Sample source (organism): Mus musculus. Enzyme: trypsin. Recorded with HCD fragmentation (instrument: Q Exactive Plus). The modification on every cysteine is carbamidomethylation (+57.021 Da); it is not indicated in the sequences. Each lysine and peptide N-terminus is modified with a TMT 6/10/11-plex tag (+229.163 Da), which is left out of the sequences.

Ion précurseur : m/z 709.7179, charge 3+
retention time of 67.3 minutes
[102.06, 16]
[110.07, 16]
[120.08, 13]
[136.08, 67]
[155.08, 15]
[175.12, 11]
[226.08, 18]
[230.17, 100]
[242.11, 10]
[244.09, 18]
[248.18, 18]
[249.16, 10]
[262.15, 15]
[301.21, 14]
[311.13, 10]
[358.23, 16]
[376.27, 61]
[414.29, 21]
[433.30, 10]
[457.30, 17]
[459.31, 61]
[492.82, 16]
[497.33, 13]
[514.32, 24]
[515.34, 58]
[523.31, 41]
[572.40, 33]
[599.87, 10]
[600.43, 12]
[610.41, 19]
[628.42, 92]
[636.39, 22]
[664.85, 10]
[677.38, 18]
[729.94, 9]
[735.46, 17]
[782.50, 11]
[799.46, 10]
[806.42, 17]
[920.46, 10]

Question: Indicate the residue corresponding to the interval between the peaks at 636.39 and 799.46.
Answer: A gap of 163.07 fits tyrosine (Y), residue mass 163.06.

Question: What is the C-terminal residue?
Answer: K, lysine.

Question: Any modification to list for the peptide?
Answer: Modified: yes (oxidation on M14).

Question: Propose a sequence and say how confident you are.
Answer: ALTLPGSSENEYIM(ox)K, 99%

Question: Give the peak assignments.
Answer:
- imm E, 102.06
- imm Y, 136.08
- internal PG, 155.08
- internal EN-H2O, 226.08
- cleaved tag, 230.17
- internal PGS, 242.11
- internal EN, 244.09
- b1, 301.21
- y1, 376.27
- b2, 414.29
- y2-CH4SO, 459.31
- b3-H2O, 497.33
- b3, 515.34
- y2, 523.31
- y3-CH4SO, 572.40
- a4, 600.43
- b4-H2O, 610.41
- b4, 628.42
- y3, 636.39
- y4-CH4SO, 735.46
- b6, 782.50
- y4, 799.46

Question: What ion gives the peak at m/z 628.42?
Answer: The peak at m/z 628.42 is the ion b4, which here means the first 4 residues (ALTL), charge 1+.

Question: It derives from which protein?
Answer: Exportin-2 (Cse1l, Q9ERK4), residues 560 to 574.

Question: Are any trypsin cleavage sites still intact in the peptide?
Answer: None present.

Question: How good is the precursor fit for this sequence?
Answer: The mass error is -0.8 ppm, as the calculated m/z is 709.7184.